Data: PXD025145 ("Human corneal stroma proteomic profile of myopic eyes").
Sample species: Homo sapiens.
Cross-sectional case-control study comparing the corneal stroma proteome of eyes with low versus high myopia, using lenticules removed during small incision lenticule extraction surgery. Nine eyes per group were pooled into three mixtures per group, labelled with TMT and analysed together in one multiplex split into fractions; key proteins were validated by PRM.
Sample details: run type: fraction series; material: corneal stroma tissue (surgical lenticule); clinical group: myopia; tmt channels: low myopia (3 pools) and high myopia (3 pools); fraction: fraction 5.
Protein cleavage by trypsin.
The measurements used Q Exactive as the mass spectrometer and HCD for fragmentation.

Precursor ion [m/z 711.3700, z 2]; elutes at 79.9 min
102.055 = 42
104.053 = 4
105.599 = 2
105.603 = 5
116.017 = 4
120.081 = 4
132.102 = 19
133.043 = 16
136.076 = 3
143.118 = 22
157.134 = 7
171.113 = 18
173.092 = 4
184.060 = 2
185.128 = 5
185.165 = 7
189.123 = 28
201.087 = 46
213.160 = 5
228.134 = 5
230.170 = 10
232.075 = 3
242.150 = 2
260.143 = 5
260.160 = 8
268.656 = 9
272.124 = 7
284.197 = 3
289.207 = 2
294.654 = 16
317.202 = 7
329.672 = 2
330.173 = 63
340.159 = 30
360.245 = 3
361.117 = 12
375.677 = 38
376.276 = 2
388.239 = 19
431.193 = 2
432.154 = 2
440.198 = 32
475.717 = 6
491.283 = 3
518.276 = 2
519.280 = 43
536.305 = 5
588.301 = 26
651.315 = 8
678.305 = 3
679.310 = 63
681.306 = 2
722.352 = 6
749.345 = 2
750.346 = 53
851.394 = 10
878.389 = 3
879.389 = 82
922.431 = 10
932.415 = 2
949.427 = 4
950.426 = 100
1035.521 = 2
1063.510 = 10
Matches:
1) [TMT6plex]-SAMC[Carbamidomethyl]AEAIVAGL | 0.99
Elemental formula: C57[13C]4H105N14[15N]O19S2
Monoisotopic mass: 1420.7257 Da
Cleavages seen: 11 of 11
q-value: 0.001
From protein: Transforming growth factor-beta-induced protein ig-h3 (TGFBI, Q15582)
Protein positions: 314-325
Observed mass: 1420.725 Da
Termini: one end was not made by the enzyme
Order taken from the database: none
Peak annotations: 102.055 imm(E), 104.053 imm(M), 132.102 y1, 133.043 imm(C(cam)), 157.134 int(AI-CO), 171.113 y2-H2O, 173.092 int(AE-CO), 185.128 int(AI), 185.165 int(IV-CO), 189.123 y2, 201.087 int(AE), 213.160 int(IV), 228.134 int(VAG), 230.170 tag ion, 232.075 int(C[Carbamidomethyl]A), 242.150 y3-H2O, 260.160 y3, 272.124 int(AEA), 284.197 int(AIV), 289.207 a1, 317.202 b1, 360.245 a2, 361.117 int(C[Carbamidomethyl]AE), 388.239 b2, 432.154 int(C[Carbamidomethyl]AEA), 491.283 a3, 519.280 b3, 651.315 a4, 679.310 b4, 722.352 a5, 750.346 b5, 851.394 a6, 879.389 b6, 922.431 a7, 932.415 b7-H2O, 950.426 b7, 1035.521 a8, 1063.510 b8